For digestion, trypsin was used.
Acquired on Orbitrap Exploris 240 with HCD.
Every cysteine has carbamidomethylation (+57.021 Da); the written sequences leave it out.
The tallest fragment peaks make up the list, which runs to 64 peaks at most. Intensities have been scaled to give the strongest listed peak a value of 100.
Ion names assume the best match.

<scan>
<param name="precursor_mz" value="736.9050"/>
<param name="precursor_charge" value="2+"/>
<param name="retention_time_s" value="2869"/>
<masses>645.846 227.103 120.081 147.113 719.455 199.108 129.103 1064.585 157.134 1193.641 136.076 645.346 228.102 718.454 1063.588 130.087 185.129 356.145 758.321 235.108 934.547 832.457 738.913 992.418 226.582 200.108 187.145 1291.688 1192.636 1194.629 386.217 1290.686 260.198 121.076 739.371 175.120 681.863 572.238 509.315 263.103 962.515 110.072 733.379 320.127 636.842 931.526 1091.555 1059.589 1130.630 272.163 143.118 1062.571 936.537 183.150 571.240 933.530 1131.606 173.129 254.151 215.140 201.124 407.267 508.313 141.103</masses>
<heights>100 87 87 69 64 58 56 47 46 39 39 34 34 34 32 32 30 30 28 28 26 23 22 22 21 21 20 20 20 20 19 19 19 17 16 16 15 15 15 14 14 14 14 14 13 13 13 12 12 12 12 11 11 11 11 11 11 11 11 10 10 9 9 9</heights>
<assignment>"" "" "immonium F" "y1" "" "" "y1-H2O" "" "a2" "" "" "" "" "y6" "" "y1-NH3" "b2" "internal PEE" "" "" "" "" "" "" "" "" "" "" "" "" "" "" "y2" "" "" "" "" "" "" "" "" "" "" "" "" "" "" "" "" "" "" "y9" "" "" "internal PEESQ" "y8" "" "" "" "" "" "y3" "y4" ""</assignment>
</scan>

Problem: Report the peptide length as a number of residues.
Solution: It contains 13 residues.

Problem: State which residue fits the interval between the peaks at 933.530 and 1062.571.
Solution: The match is glutamate (E): gap 129.041, residue mass 129.043.

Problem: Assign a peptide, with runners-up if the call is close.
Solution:
* LAPEESQPITFLK (very high)

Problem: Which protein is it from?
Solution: Omega-6 fatty acid desaturase, chloroplastic (FAD6, P46312), residues 428 to 440.